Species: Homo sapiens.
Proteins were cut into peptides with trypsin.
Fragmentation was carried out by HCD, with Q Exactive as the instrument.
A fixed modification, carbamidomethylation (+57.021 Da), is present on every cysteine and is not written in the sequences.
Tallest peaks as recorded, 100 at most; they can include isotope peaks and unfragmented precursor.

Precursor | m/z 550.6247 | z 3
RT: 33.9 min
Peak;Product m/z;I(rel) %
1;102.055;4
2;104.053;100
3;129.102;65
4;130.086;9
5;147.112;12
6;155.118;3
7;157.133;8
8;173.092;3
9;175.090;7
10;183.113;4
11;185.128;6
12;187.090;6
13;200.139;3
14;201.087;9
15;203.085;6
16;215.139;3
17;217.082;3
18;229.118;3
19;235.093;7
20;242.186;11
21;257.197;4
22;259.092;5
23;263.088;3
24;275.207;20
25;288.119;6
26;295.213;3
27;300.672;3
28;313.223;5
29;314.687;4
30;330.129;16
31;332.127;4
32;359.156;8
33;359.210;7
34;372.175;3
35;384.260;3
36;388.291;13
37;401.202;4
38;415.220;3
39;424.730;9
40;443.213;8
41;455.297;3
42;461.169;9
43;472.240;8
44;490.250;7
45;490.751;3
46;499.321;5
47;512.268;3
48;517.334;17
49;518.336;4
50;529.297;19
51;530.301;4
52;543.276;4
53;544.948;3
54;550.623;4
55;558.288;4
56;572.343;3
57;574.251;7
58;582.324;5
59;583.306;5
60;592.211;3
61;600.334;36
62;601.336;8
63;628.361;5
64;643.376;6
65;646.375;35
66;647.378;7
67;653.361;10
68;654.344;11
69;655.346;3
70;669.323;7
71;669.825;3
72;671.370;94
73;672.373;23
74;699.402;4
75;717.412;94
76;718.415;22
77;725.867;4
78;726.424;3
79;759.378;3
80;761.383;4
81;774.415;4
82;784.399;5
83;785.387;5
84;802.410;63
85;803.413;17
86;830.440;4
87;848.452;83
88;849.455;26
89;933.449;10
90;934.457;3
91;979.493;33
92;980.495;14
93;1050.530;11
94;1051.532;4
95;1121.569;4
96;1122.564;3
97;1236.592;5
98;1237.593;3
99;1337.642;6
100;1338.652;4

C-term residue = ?
Lysine, K.

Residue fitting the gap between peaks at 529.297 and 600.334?
For a gap of 71.037, the match is alanine (A), with residue mass 71.037.

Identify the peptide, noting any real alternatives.
KAITDAAMMAEELKK [99%]

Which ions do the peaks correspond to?
m/z 104.053: immonium M
m/z 717.412: y6
m/z 671.370: b7
m/z 848.452: y7
m/z 129.102: y1-H2O
m/z 802.410: b8
m/z 600.334: b6
m/z 646.375: y5
m/z 979.493: y8
m/z 849.455: y7 13C
m/z 672.373: b7 13C
m/z 718.415: y6 13C
m/z 275.207: y2
m/z 529.297: b5
m/z 803.413: b8 13C
m/z 517.334: y4
m/z 330.129: internal AEE
m/z 980.495: y8 13C
m/z 388.291: y3
m/z 147.112: y1
m/z 242.186: internal LK
m/z 654.344: b7-NH3
m/z 1050.530: y9
m/z 933.449: b9
m/z 653.361: b7-H2O
m/z 424.730: y7++
m/z 201.087: internal AE
m/z 461.169: internal MAEE
m/z 130.086: y1-NH3
m/z 359.156: internal TDAA
m/z 157.133: internal AI-CO
m/z 601.336: b6 13C
m/z 443.213: internal AEEL
m/z 359.210: y6++
m/z 490.250: y8++
m/z 647.378: y5 13C
m/z 669.323: y12++
m/z 175.090: internal AM-CO
m/z 235.093: internal MM-CO
m/z 643.376: a7
m/z 1337.642: y12
m/z 185.128: internal AI
m/z 203.085: internal AM
m/z 288.119: internal TDA
m/z 313.223: b3
m/z 628.361: y5-H2O
m/z 583.306: b6-NH3
m/z 259.092: internal EE
m/z 785.387: b8-NH3
m/z 582.324: b6-H2O
m/z 784.399: b8-H2O
m/z 499.321: y4-H2O
m/z 1236.592: y11
m/z 1121.569: y10
m/z 550.623: precursor+++
m/z 257.197: y2-H2O
m/z 1338.652: y12 13C
m/z 725.867: y13++
m/z 102.055: immonium E
m/z 774.415: a8
m/z 314.687: y5-H2O++
m/z 830.440: y7-H2O
m/z 530.301: b5 13C
m/z 332.127: internal MAE
m/z 1051.532: y9 13C
m/z 761.383: y14++
m/z 518.336: y4 13C
m/z 699.402: y6-H2O
m/z 401.202: internal AITD
m/z 183.113: b2-NH3
m/z 934.457: b9 13C
m/z 200.139: b2
m/z 372.175: internal EEL
m/z 490.751: y8++ 13C
m/z 263.088: internal MM
m/z 295.213: b3-H2O
m/z 655.346: b7-NH3 13C
m/z 1237.593: y11 13C
m/z 512.268: b5-NH3
m/z 173.092: internal AE-CO
m/z 217.082: internal TD
m/z 572.343: a6
m/z 215.139: internal IT
m/z 300.672: b6++
m/z 669.825: y12++ 13C
m/z 544.948: precursor-NH3+++
m/z 1122.564: y10 13C

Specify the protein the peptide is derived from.
Myosin-2 (MYH2, Q9UKX2), residues 1763 to 1777 (other genes whose proteins hold it: 8).